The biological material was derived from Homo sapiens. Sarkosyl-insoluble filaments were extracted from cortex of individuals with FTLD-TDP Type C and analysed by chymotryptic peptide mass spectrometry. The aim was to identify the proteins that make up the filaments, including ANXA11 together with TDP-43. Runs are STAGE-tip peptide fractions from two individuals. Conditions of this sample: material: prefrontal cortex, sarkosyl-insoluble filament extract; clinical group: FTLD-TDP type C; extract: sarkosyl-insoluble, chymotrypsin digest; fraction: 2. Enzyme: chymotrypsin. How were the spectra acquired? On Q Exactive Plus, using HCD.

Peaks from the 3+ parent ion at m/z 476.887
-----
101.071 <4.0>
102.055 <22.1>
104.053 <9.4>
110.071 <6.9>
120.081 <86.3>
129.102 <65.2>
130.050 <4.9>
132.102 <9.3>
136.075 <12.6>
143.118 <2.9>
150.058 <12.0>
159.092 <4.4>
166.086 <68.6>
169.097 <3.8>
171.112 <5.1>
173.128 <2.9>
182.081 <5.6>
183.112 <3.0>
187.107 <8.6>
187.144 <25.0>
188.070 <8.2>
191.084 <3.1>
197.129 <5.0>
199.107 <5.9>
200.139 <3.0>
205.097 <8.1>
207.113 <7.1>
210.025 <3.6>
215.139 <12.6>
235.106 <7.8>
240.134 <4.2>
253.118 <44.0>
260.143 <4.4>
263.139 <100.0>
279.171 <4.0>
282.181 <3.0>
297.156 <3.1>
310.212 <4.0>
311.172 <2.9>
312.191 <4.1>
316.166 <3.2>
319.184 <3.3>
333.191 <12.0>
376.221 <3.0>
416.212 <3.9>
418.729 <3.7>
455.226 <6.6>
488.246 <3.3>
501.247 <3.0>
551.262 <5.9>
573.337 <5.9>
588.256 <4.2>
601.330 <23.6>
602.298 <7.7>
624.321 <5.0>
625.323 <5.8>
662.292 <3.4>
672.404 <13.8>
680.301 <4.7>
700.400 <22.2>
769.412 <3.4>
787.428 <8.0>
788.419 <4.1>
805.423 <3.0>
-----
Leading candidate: EKASGFEESMKW, 90%
Modified residues: none
Elemental formula: C63H93N15O21S
Monoisotopic mass: 1427.6391 Da
Explained intensity: 24%
Cleavages seen: 5 of 11
Source protein: Pre-mRNA-processing-splicing factor 8 (PRPF8, Q6P2Q9)
Residues: 1504-1515
Species: Homo sapiens
Observed mass: 1427.639 Da
Assigned peaks: 102.06 [a1], 104.05 [immonium M], 120.08 [immonium F], 159.09 [immonium W], 205.10 [y1], 240.13 [b2-H2O], 311.17 [b3-H2O], 316.17 [y2-NH3], 333.19 [y2], 416.21 [b4], 455.23 [b5-H2O], 551.26 [y4], 602.30 [b6-H2O], 662.29 [y5-H2O], 680.30 [y5]